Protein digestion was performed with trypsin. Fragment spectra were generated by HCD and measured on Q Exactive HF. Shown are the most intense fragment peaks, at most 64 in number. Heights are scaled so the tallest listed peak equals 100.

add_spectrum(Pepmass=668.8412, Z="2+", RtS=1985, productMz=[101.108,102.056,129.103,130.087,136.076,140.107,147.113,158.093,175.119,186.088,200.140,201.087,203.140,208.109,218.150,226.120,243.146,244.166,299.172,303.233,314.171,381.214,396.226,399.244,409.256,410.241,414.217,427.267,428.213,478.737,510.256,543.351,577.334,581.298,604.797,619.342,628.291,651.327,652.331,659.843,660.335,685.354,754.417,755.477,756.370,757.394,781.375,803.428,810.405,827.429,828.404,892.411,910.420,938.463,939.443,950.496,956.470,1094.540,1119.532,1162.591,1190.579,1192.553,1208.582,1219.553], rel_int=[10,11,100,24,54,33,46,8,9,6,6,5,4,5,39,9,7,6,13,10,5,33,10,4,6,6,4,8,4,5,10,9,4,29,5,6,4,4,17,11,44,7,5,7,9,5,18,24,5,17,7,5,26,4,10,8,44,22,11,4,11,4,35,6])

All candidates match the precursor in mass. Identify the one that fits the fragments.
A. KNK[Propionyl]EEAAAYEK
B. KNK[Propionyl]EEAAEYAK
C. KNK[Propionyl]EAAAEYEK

B, i.e. KNK[Propionyl]EEAAEYAK. A count of matched b and y ions gives 15 for A, 20 for B and 10 for C.

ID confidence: very likely
Identified fragments: 129.10 y1-H2O; 136.08 Y immonium; 147.11 y1; 660.34 precursor-NH3++; 956.47 b8; 218.15 y2; 1208.58 y10; 381.21 y3; 581.30 y5; 910.42 y8; 130.09 y1-NH3; 1094.54 y9; 781.38 y7; 652.33 y6; 827.43 b7; 299.17 internal-NK[Propionyl]; 659.84 precursor-H2O++; 1190.58 b10; 1119.53 b9; 102.06 E immonium; 510.26 y4; 101.11 a1; 939.44 b8-NH3; 226.12 b2-NH3; 427.27 b3; 685.35 b5; 243.15 b2; 200.14 y2-H2O; 410.24 b3-NH3; 409.26 b3-H2O; 810.41 b7-NH3; 892.41 y8-H2O; 478.74 b8++; 201.09 internal-EA; 604.80 y10++; 314.17 internal-K[Propionyl]E; 938.46 b8-H2O; 428.21 internal-NK[Propionyl]E; 414.22 b7++